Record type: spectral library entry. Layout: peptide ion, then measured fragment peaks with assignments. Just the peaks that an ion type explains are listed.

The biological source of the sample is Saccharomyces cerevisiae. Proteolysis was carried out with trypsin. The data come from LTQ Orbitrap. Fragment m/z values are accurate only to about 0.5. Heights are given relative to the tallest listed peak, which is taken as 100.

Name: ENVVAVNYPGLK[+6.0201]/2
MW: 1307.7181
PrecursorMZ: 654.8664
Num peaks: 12
343.13 20 b3
420.28 41 y4
424.22 26 b4-H2O
495.19 46 b5-H2O
513.37 14 b5
583.35 34 y5
612.45 18 b6
697.47 100 y6
796.46 79 y7
867.58 98 y8
871.44 16 b8-H2O
966.61 50 y9
Certainty: 0.99